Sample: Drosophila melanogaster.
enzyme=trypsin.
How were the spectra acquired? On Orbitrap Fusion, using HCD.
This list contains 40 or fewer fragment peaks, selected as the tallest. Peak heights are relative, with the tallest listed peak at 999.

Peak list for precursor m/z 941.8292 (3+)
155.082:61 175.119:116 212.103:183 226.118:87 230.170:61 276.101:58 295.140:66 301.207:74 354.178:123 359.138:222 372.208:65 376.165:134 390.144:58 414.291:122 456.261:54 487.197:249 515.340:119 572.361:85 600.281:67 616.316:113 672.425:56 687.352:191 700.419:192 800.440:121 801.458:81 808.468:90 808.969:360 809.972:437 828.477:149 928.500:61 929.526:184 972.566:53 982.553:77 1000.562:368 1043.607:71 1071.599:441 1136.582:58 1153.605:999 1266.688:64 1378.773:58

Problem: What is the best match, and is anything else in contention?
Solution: (tmt)-AITGQQTAAPNM(ox)QIPGAQIAGGAQQR (prob. 0.99)

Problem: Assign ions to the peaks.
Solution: 1153.605: y12; 1071.599: b9; 1000.562: b8; 487.197: internal PNM(ox)Q; 359.138: internal PNM(ox); 700.419: b5; 687.352: y7; 929.526: b7; 212.103: internal PN; 828.477: b6; 354.178: internal AAPN; 414.291: b2; 800.440: y8; 515.340: b3; 175.119: y1; 616.316: y6; 226.118: internal PGA; 572.361: b4; 982.553: b8-H2O; 301.207: b1; 1043.607: a9; 600.281: internal PNM(ox)QI; 1266.688: y13; 928.500: y9; 155.082: internal PG; 230.170: intact tag; 1136.582: y12-NH3; 390.144: internal NM(ox)Q; 276.101: internal M(ox)Q; 672.425: a5; 972.566: a8

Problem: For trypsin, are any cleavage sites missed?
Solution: It has none.

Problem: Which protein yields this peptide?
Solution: Polyadenylate-binding protein (pAbp, P21187), residues 494 to 519.